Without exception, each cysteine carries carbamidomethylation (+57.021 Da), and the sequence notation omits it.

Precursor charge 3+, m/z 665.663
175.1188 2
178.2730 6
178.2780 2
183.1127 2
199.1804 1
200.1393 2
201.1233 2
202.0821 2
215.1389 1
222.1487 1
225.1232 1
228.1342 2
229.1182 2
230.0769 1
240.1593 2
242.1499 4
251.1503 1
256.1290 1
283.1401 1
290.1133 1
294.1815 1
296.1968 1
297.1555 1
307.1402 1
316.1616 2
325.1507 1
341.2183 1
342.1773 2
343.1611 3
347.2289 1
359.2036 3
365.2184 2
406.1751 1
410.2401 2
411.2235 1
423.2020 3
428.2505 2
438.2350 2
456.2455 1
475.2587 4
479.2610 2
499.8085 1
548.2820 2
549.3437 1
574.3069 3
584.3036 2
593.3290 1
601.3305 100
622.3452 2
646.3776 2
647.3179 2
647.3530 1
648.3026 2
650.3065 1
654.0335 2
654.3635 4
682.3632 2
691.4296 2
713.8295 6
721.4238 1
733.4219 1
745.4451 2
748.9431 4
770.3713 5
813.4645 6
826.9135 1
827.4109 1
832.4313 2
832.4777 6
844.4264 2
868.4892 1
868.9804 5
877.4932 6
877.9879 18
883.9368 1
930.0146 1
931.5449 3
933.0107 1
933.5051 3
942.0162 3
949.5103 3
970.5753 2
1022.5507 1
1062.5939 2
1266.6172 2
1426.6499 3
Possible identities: no peptide assigned
Precursor neutral mass: 1993.967 Da

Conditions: organism=Saccharomyces cerevisiae. Crosslinking mass spectrometry was used to check the 3D organisation of the phosphorylated MCM2-7 double hexamer bound to Sld3-Sld7, especially the flexible Sld3/7 regions, in support of cryo-EM models. A single BS3-crosslinked preparation was digested and fractionated by size exclusion chromatography, and each fraction was analysed by LC-MS/MS, with some fractions injected twice. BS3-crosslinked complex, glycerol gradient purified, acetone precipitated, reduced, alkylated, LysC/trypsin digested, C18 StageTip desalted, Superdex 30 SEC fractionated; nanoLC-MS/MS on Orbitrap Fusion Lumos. The sample: run type: fraction series; material: purified MCM2-7 double hexamer-Sld3/Sld7 protein complex; treatment: BS3 crosslinking; dose: 5 mM BS3; extract: tryptic peptides, size exclusion enriched crosslinked peptides; fraction: SEC fraction 9. The digesting enzyme was trypsin. Instrument of acquisition: Orbitrap Fusion Lumos.